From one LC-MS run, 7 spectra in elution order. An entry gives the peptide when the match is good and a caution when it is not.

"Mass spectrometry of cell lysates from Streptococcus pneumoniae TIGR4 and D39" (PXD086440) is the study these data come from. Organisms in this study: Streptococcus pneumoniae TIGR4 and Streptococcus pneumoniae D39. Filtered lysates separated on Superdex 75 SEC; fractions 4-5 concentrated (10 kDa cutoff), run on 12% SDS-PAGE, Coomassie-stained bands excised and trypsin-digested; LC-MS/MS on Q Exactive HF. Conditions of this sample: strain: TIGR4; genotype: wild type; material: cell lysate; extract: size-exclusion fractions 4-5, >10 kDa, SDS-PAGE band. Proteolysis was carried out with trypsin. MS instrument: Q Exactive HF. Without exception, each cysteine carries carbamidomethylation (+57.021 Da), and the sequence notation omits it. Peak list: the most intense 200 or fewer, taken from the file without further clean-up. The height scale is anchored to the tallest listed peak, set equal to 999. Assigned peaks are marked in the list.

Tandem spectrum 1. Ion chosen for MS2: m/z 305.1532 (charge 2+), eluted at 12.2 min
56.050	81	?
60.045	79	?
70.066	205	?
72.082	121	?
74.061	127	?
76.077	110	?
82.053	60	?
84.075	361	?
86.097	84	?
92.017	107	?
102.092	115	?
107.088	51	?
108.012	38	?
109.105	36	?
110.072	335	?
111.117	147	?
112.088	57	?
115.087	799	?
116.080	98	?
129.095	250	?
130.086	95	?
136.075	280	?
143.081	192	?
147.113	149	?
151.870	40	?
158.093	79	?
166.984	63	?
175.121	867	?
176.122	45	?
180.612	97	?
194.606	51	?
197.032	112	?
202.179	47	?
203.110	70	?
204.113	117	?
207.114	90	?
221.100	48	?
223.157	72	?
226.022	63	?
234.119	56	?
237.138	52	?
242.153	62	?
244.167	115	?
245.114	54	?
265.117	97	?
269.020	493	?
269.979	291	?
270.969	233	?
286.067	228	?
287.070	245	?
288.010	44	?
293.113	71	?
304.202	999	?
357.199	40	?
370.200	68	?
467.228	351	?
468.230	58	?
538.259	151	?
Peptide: not identified
Precursor neutral mass: 608.292 Da

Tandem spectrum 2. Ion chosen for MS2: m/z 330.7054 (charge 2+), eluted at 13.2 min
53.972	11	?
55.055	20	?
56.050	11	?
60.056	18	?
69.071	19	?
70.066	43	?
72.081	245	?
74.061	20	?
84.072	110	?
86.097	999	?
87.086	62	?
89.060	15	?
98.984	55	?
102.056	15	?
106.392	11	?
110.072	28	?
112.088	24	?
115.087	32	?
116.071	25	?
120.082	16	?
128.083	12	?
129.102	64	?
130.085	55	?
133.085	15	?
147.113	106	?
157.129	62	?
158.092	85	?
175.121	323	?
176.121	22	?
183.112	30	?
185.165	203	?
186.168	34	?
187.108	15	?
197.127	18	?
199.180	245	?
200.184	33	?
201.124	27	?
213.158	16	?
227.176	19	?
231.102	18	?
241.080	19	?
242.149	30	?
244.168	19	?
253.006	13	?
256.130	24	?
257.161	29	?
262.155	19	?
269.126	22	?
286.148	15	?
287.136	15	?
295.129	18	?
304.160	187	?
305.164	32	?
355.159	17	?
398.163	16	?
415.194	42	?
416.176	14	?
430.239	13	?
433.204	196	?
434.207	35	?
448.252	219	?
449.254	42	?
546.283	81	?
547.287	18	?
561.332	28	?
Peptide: unidentified
Precursor neutral mass: 659.396 Da

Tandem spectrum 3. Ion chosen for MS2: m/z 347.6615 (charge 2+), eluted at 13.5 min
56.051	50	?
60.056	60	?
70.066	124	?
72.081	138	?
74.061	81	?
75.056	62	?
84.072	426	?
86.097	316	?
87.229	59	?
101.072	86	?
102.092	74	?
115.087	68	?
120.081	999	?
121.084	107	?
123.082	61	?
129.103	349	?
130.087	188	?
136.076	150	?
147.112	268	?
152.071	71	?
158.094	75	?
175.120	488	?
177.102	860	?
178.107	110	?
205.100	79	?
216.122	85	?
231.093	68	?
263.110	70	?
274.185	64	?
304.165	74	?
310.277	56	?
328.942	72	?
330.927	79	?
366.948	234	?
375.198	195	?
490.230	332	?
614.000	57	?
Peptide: no peptide assigned
Precursor neutral mass: 693.308 Da

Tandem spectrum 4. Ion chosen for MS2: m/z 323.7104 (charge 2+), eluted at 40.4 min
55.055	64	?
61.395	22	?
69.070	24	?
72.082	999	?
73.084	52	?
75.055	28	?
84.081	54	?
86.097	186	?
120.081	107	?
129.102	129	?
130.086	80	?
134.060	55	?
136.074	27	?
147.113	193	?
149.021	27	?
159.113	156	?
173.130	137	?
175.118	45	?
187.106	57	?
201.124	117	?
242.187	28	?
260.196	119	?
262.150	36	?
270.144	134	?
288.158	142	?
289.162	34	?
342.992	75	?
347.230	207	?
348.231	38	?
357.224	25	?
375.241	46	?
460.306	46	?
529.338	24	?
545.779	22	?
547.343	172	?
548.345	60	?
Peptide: none found
Precursor neutral mass: 645.406 Da

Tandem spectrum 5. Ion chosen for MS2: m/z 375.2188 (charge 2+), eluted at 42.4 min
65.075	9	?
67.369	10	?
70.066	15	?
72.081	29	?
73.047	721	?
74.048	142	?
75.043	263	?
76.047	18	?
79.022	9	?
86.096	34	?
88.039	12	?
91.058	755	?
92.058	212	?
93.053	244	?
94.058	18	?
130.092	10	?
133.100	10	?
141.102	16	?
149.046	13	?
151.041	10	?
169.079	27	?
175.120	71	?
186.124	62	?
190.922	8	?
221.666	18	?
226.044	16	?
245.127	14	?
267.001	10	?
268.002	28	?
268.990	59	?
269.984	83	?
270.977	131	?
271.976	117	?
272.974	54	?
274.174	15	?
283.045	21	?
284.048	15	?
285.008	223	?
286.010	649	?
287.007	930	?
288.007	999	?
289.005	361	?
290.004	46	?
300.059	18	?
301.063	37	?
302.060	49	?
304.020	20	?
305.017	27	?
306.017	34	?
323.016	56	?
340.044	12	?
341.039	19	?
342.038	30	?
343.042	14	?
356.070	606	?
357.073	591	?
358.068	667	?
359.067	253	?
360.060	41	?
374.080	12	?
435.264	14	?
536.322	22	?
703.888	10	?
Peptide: unidentified
Precursor neutral mass: 748.423 Da

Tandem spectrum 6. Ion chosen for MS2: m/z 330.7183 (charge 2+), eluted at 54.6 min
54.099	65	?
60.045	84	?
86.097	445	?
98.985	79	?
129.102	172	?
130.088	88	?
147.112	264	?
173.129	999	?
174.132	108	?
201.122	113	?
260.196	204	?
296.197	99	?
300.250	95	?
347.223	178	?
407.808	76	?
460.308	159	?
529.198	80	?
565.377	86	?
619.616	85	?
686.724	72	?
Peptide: not identified
Precursor neutral mass: 659.422 Da

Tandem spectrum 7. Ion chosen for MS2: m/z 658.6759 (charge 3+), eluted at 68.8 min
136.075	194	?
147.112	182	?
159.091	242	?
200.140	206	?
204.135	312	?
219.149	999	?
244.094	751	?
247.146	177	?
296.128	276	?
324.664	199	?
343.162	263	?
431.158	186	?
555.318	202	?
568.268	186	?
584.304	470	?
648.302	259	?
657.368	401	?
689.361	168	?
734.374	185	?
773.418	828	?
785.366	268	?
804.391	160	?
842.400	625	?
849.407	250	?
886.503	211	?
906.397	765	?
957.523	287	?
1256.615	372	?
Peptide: not identified
Precursor neutral mass: 1973.006 Da